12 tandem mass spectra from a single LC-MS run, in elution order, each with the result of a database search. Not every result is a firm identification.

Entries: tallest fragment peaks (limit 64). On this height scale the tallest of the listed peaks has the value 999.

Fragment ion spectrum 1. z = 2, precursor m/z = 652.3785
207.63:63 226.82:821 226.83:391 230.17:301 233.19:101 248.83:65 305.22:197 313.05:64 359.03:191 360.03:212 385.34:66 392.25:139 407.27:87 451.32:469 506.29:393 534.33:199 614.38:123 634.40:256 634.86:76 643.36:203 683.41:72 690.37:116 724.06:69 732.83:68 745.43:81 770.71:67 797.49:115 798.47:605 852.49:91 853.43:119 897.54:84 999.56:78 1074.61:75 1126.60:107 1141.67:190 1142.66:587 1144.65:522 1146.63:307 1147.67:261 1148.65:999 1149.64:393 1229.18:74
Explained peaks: nothing assigned
Potential peptides: no confident match

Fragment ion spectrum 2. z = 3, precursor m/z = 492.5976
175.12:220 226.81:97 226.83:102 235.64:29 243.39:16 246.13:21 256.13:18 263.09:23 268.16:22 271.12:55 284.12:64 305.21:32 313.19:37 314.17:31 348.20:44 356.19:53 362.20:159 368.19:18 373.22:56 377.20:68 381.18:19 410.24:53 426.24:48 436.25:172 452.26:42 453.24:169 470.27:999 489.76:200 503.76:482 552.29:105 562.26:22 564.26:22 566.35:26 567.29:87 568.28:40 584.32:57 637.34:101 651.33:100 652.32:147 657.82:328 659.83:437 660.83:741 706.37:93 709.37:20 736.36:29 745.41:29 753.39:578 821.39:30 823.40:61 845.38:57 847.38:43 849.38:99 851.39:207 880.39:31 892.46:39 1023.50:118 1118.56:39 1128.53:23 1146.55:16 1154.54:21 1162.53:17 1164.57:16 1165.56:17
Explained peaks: y1 at 175.12 | y4++ at 235.64 | internal-PGE at 284.12 | cleaved tag at 305.21 | y3-NH3 at 356.19 | b3++ at 362.20 | y7-H2O++ at 368.19 | y3 at 373.22 | y7++ at 377.20 | internal-PGEP at 381.18 | b1 at 436.25 | y4-H2O at 452.26 | y4-NH3 at 453.24 | y4 at 470.27 | b6++ at 503.76 | b7++ at 552.29 | b2 at 567.29 | b3-NH3 at 706.37 | y7-NH3 at 736.36 | y7 at 753.39 | y8-NH3 at 892.46 | y9-NH3 at 1023.50
Potential peptides:
1) [TMTpro]-MMRPGEPPTR, probability 99%
Precursor mass error: +0.0 ppm

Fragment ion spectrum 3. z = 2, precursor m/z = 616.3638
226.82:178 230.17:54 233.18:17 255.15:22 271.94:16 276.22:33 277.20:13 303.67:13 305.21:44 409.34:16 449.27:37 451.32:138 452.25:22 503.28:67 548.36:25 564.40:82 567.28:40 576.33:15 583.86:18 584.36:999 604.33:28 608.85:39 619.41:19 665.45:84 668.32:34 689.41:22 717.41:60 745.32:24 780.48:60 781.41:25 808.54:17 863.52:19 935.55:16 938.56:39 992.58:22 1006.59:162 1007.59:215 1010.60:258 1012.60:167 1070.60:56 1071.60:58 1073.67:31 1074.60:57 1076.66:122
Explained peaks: nothing assigned
Potential peptides: no reliable match

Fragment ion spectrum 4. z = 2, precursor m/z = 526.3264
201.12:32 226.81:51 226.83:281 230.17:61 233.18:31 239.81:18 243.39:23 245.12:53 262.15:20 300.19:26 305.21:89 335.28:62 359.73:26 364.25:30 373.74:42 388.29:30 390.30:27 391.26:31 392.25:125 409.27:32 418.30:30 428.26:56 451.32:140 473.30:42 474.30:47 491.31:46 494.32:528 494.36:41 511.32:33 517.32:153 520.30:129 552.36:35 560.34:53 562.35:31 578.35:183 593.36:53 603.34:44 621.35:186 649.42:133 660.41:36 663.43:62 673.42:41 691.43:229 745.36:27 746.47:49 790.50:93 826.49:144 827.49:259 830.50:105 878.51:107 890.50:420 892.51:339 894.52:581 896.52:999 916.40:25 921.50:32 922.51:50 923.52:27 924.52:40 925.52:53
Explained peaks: y2-NH3 at 245.12 | y2 at 262.15 | cleaved tag at 305.21 | a1 at 364.25 | b1 at 392.25 | y4 at 474.30 | b2 at 491.31 | p-H2O++ at 517.32 | b3-H2O at 560.34 | b3 at 578.35 | y6 at 660.41 | a4 at 663.43 | b4-H2O at 673.42 | b4 at 691.43 | b5 at 790.50
Potential peptides:
1) [TMTpro]-SVSLVSR, probability 70%
2) something else, probability 30%

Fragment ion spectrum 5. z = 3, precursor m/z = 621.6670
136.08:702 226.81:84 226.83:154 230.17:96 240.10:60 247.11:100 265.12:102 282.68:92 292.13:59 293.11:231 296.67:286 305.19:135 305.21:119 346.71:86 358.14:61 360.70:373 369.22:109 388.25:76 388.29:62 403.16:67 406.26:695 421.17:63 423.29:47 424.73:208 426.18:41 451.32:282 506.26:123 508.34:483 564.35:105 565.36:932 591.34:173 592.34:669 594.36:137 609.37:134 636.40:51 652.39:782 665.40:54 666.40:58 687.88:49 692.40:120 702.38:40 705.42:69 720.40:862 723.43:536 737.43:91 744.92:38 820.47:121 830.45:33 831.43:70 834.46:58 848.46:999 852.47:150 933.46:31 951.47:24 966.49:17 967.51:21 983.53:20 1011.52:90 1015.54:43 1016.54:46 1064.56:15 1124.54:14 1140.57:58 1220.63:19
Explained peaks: imm Y at 136.08 | internal-YE-CO at 265.12 | internal-QY at 292.13 | internal-YE at 293.11 | cleaved tag at 305.21 | internal-QYE-H2O at 403.16 | b1 at 406.26 | internal-QYE at 421.17 | y1 at 451.32 | y2 at 508.34 | a2 at 564.35 | y3 at 565.36 | b2 at 592.34 | y4 at 652.39 | a3 at 692.40 | y5-H2O at 705.42 | b3 at 720.40 | y5 at 723.43 | a4 at 820.47 | b4-H2O at 830.45 | b4-NH3 at 831.43 | y6-H2O at 834.46 | b4 at 848.46 | y6 at 852.47 | a5 at 983.53 | b5 at 1011.52 | y7 at 1015.54 | y7 13C at 1016.54 | b6 at 1140.57
Potential peptides:
1) [TMTpro]-TWQQYEASGGK[TMTpro], probability 99%
Precursor mass error: -1.5 ppm

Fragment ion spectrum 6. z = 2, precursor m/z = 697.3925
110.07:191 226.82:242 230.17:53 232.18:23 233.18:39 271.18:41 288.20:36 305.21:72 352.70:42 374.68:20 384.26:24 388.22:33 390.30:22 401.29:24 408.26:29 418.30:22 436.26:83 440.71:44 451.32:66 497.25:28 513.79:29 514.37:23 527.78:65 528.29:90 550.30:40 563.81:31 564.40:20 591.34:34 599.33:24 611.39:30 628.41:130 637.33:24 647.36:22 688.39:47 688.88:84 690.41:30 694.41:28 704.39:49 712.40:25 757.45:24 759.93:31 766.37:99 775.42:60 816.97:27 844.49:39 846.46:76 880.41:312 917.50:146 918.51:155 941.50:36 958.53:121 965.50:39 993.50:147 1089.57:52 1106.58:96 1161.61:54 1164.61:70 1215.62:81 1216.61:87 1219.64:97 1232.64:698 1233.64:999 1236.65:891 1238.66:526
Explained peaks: y2-NH3 at 271.18 | y2 at 288.20 | cleaved tag at 305.21 | y3-NH3 at 384.26 | y3 at 401.29 | a1 at 408.26 | b1 at 436.26 | y4 at 514.37 | y5-NH3 at 611.39 | y5 at 628.41 | p-H2O++ at 688.39 | p-NH3++ at 688.88 | b4 at 766.37 | b5 at 880.41 | y8-NH3 at 941.50 | y8 at 958.53 | a6 at 965.50 | b6 at 993.50 | b7 at 1106.58
Potential peptides:
1) [TMTpro]-MSQDNIIIR, probability 55%
2) [TMTpro]-MSQNDIIIR, probability 15%
3) something else, probability 30%
The order of two neighbouring residues is in doubt.

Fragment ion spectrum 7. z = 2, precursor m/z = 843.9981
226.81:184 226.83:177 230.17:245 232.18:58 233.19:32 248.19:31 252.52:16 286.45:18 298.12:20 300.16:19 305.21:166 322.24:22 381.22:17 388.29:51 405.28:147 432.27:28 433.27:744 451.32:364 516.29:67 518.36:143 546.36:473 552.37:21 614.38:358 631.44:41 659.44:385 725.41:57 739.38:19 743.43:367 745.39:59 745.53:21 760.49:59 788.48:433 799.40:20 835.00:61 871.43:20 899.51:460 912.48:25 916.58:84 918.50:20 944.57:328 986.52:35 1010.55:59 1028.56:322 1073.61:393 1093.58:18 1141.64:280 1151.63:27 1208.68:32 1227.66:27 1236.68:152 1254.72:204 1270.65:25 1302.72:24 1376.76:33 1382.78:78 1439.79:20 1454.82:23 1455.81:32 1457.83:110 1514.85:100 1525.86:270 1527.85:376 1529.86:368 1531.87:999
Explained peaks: internal-LEG at 300.16 | cleaved tag at 305.21 | a1 at 405.28 | b1 at 433.27 | y1 at 451.32 | a2 at 518.36 | b2 at 546.36 | y2 at 614.38 | a3 at 631.44 | b3 at 659.44 | y3-H2O at 725.41 | y3 at 743.43 | a4 at 760.49 | b4 at 788.48 | p-H2O++ at 835.00 | y5 at 899.51 | a6 at 916.58 | b6 at 944.57 | y6-H2O at 1010.55 | y6 at 1028.56 | b7 at 1073.61 | y7 at 1141.64 | a8 at 1208.68 | b8 at 1236.68 | y8 at 1254.72
Potential peptides:
1) [TMTpro]-QILEGVEYK[TMTpro], probability 99%
Precursor mass error: -1.9 ppm

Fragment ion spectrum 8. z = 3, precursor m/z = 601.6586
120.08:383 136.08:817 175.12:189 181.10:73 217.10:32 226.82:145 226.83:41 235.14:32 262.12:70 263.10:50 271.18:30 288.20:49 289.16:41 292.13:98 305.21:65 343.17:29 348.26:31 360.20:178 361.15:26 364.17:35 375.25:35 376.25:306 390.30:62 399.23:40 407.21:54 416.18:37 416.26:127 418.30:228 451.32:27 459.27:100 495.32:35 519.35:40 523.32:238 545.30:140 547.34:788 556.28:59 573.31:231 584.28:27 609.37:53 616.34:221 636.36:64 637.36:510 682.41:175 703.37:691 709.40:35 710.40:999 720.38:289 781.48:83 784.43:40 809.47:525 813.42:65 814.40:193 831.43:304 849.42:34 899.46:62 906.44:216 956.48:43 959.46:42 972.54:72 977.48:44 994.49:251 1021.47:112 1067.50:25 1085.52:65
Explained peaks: imm Y at 136.08 | y1 at 175.12 | y2-NH3 at 271.18 | y2 at 288.20 | internal-YQ at 292.13 | cleaved tag at 305.21 | a1 at 390.30 | y3-NH3 at 399.23 | y7-H2O++ at 407.21 | internal-QSAE at 416.18 | y3 at 416.26 | b1 at 418.30 | a2 at 519.35 | y4 at 545.30 | b2 at 547.34 | y5 at 616.34 | a3 at 682.41 | y6 at 703.37 | b3 at 710.40 | a4 at 781.48 | b4 at 809.47 | y7-H2O at 813.42 | y7-NH3 at 814.40 | y7 at 831.43 | b5 at 972.54 | y8 at 994.49
Potential peptides:
1) [TMTpro]-IEYVYQSAEQLR, probability 99%
Precursor mass error: +0.3 ppm
Likely interfering peptide: [TMTpro]-AFNFDGEFNVANR, 3+, precursor 602.30. Ions: y2 at 289.16 | y3 at 360.20 | y4 at 459.27 | b2 at 523.32 | y5 at 573.31 | b3 at 637.36 | y6 at 720.38 | b4 at 784.43 | y7 at 849.42 | b5 at 899.46 | y8 at 906.44 | b6 at 956.48 | y9 at 1021.47 | b7 at 1085.52

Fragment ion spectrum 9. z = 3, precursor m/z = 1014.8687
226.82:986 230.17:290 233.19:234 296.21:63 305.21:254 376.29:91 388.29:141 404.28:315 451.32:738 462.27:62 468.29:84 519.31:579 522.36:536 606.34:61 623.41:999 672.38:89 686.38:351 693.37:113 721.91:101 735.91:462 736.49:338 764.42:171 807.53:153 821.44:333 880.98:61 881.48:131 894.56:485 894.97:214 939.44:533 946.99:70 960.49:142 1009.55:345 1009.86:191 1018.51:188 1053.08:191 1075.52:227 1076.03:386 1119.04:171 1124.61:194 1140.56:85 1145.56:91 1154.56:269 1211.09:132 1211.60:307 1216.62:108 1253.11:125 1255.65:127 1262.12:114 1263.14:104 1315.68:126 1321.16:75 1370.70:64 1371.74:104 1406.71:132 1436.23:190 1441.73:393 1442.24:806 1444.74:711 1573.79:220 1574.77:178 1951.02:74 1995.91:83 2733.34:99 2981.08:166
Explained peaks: cleaved tag at 305.21 | a1 at 376.29 | b1 at 404.28 | y1 at 451.32 | b2 at 519.31 | y2 at 522.36 | b3 at 606.34 | y3 at 623.41 | b4 at 693.37 | y4 at 736.49 | y5 at 807.53 | y6 at 894.56 | y14++ at 1053.08 | y8 at 1124.61 | b16-NH3++ at 1145.56 | y9 at 1255.65 | y12 at 1573.79
Potential peptides:
1) [TMTpro]-VDSSMNK[TMTpro]VGNFMDDSAITAK[TMTpro], probability 99%
Precursor mass error: -4.6 ppm

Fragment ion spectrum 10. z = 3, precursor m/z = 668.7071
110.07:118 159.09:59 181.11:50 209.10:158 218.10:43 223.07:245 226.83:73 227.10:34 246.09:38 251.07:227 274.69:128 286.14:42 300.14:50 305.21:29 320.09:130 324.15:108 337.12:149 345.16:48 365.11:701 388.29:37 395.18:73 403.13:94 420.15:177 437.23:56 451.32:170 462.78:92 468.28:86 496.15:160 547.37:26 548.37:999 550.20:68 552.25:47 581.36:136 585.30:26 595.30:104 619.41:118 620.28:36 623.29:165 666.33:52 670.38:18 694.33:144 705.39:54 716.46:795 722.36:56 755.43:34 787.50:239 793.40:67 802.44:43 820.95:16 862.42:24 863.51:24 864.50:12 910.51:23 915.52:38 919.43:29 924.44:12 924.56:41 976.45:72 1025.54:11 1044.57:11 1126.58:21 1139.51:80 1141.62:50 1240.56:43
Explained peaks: cleaved tag at 305.21 | b1 at 468.28 | b2 at 581.36 | y7 at 802.44 | y8 at 915.52 | y9 at 1044.57 | y10 at 1141.62
Potential peptides:
1) [TMTpro]-YIPGQPELALNDLTR, probability 80%
2) something else, probability 20%

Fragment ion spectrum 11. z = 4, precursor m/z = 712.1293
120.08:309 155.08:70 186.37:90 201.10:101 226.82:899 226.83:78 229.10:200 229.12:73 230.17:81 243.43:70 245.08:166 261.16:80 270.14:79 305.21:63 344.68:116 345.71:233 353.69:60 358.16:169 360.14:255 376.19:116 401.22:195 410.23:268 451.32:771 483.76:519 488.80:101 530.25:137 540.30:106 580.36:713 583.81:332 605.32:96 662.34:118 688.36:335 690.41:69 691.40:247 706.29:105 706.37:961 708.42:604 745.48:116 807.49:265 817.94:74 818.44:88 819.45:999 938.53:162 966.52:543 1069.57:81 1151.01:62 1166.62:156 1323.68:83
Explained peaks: imm F at 120.08 | internal-PM-CO at 201.10 | internal-PM at 229.10 | internal-LD at 229.12 | internal-DE at 245.08 | internal-LF at 261.16 | internal-TAP at 270.14 | cleaved tag at 305.21 | y3-H2O++ at 345.71 | internal-LDE at 358.16 | internal-PMM at 360.14 | internal-FLD at 376.19 | y1 at 451.32 | y2 at 580.36 | y7++ at 583.81 | b4 at 605.32 | b5-H2O at 688.36 | y3-H2O at 690.41 | y3-NH3 at 691.40 | b5 at 706.37 | y3 at 708.42 | y4 at 807.49 | b6 at 819.45 | y5 at 938.53 | b7 at 966.52 | y6 at 1069.57 | y7 at 1166.62 | b10 at 1323.68
Potential peptides:
1) [TMTpro]-ADGGTLFLDELATAPMMVQEK[TMTpro], probability 99%
Precursor mass error: -0.6 ppm

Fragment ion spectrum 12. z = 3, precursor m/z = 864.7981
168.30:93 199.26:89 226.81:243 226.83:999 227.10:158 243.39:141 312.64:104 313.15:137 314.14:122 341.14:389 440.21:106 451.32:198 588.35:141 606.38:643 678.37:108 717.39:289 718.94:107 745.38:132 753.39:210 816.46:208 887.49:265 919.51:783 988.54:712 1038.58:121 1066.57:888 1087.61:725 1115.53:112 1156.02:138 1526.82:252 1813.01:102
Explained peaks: internal-PE at 227.10 | internal-PTD at 314.14 | internal-PEN at 341.14 | internal-PENV at 440.21 | y5 at 588.35 | b3 at 606.38 | y6 at 717.39 | y7 at 816.46 | y8 at 887.49 | b6 at 919.51 | y9 at 988.54 | a7 at 1038.58 | b7 at 1066.57 | y10 at 1087.61 | y14 at 1526.82
Potential peptides:
1) [TMTpro]-TSLPTDFPENVVTAVESNVLR, probability 90%
Precursor mass error: -1.6 ppm

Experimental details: The protease used was trypsin. Spectra from Orbitrap Fusion Lumos.